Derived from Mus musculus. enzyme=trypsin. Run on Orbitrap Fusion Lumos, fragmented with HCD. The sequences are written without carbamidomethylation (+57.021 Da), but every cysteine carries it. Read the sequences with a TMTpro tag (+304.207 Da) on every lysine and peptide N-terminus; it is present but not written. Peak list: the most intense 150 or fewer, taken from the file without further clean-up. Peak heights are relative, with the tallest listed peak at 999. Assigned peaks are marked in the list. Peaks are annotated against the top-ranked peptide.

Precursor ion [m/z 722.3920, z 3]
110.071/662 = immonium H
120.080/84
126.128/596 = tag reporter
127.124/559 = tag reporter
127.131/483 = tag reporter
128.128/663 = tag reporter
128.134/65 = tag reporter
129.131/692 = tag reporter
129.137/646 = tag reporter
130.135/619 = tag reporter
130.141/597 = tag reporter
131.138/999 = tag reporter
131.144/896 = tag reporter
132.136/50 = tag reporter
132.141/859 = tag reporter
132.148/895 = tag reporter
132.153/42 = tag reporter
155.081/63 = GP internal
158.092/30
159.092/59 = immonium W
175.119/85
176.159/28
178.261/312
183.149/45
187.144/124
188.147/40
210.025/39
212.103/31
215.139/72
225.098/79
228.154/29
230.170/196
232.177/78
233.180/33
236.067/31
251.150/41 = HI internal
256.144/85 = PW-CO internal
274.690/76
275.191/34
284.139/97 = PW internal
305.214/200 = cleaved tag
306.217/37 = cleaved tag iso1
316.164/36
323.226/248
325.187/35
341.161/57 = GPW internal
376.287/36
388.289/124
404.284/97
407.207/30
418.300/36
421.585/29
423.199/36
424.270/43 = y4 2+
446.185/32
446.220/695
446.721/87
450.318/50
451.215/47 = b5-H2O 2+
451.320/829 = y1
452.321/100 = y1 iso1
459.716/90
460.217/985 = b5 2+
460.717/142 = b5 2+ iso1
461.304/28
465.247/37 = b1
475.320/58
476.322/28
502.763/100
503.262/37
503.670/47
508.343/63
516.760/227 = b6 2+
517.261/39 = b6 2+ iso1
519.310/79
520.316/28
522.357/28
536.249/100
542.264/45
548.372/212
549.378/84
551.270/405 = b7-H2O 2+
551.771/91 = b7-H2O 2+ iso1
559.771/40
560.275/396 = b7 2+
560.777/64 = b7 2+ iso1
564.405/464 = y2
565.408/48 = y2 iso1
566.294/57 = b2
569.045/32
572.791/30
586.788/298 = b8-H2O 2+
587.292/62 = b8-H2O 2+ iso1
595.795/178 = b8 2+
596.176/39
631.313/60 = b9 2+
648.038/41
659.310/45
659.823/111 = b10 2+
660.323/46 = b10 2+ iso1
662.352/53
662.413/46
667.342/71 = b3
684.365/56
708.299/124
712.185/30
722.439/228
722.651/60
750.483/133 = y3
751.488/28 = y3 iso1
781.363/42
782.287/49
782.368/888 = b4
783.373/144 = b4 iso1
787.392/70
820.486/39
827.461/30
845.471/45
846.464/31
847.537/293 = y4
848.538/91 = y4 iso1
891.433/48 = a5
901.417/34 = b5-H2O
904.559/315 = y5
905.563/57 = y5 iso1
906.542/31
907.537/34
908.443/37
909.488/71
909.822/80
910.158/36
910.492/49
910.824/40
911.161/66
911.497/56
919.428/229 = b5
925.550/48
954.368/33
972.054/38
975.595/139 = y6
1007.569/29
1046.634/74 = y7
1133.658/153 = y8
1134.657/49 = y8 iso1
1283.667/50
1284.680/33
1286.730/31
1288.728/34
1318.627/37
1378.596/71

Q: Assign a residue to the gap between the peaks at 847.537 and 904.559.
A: The separation is 57.022, consistent with glycine (G) at residue mass 57.021.

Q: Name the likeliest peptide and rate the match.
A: CTTDHISAAGPWLK (confidence 99%)
Probably co-isolated: IKVEKPVVEMDGDEMTR/4 at m/z 722.91, with y1 = 175.119, y3 = 407.207, y4 = 536.249, y6 = 708.299, y8 = 954.368, y12 = 1378.596